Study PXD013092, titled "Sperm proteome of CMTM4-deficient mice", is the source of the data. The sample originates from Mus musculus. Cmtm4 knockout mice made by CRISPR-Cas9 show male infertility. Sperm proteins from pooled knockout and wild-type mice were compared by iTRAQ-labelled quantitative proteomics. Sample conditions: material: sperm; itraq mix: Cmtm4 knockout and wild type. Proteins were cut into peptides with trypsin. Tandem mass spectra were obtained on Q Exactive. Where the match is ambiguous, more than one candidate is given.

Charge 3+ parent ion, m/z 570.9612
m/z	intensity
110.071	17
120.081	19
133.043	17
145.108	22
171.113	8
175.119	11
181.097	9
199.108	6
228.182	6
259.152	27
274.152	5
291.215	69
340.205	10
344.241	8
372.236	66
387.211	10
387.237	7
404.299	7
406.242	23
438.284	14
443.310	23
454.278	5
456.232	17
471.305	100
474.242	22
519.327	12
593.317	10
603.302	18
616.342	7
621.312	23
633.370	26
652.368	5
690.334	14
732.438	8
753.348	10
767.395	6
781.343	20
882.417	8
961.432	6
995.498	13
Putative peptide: (itraq4)-NQSFC(cam)PTVNLDK(itraq4) - high
Mods: an iTRAQ 4-plex tag on the N-terminus, carbamidomethylation on C5 and an iTRAQ 4-plex tag on K12; Molecular formula: C68[13C]6H119N19[15N]2O23S; Calculated mass: 1709.8650 Da; Bonds covered: 10 of 11; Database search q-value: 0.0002; Species: Mus musculus; Residues whose order the peaks leave open: P6-T7
Fragment assignments:
| m/z | ion |
|---|---|
| 120.081 | imm(F) |
| 133.043 | imm(C(cam)) |
| 145.108 | whole tag |
| 171.113 | internal PT-CO |
| 181.097 | internal PT-H2O |
| 199.108 | internal PT |
| 259.152 | b1+ |
| 291.215 | y1+ |
| 387.211 | b2+ |
| 406.242 | y2+ |
| 456.232 | b3-H2O+ |
| 474.242 | b3+ |
| 519.327 | y3+ |
| 593.317 | a4+ |
| 603.302 | b4-H2O+ |
| 616.342 | y4-NH3+ |
| 621.312 | b4+ |
| 633.370 | y4+ |
| 732.438 | y5+ |
| 753.348 | a5+ |
| 781.343 | b5+ |
| 961.432 | b7-H2O+ |